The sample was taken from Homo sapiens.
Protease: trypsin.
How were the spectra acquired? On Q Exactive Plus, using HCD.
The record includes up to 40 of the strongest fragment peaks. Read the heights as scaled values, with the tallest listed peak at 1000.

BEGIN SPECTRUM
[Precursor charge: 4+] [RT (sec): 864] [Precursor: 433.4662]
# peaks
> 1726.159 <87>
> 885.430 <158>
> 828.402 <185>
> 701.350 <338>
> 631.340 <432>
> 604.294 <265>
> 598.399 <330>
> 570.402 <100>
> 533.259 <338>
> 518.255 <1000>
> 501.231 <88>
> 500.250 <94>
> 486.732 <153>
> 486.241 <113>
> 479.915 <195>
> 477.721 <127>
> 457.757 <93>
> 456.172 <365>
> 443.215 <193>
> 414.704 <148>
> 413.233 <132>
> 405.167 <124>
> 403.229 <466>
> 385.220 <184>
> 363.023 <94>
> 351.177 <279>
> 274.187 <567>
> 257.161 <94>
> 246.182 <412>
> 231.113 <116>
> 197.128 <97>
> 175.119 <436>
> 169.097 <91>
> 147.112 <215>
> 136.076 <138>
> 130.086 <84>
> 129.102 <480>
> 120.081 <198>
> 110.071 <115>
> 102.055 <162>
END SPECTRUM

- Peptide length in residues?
  Residues: 15.

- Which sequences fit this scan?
  KHFSQAEGSQLDEVR, almost certain

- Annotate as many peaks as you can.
  y4 = 518.26, y2 = 274.19, y3 = 403.23, y1 = 175.12, y5 = 631.34, imm. F = 120.08, b8 2+ = 443.22, b7 = 828.40, y3-H2O = 385.22, imm. E = 102.06, b8 = 885.43, b9 2+ = 486.73, b7 2+ = 414.70, b3 = 413.23, b9-H2O 2+ = 477.72, imm. H = 110.07, y4-H2O = 500.25, y2-NH3 = 257.16, y4-NH3 = 501.23

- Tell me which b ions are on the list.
  b3, b7, b8 and b9.